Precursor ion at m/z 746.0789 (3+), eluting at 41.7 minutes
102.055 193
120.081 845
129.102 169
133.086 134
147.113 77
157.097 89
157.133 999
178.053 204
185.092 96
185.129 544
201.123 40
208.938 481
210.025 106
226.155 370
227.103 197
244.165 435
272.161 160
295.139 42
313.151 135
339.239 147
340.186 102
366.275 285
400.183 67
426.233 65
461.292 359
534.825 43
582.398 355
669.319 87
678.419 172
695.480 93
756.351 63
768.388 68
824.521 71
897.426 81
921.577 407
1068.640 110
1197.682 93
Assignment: ALSPSQLENVEFPELPKLPK (99%)
PTMs: none
Chemical formula: C103H166N24O31
Calculated monoisotopic mass: 2235.2151 Da
Mass error: -0.1 ppm
Annotation: 102.055 (imm. E) | 120.081 (imm. F) | 129.102 (y1-H2O) | 147.113 (y1) | 157.097 (internal-SP-CO) | 157.133 (a2) | 185.092 (internal-SP) | 185.129 (b2) | 201.123 (internal-LS) | 226.155 (y2-H2O) | 227.103 (internal-PE) | 244.165 (y2) | 272.161 (b3) | 295.139 (internal-PSQ-H2O) | 313.151 (internal-PSQ) | 339.239 (y3-H2O) | 340.186 (internal-PEL) | 400.183 (internal-SPSQ) | 426.233 (internal-PSQL) | 461.292 (y8^2) | 534.825 (y9^2) | 582.398 (y5) | 669.319 (internal-PSQLEN) | 678.419 (internal-PELPKL) | 695.480 (y6) | 824.521 (y7) | 921.577 (y8) | 1068.640 (y9) | 1197.682 (y10)

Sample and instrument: Species of origin: Macrostomum lignano. Sample details: strain: DV1; material: adhesive footprints. The protease used was trypsin. Instrument used: Q Exactive. Fragmentation used: HCD.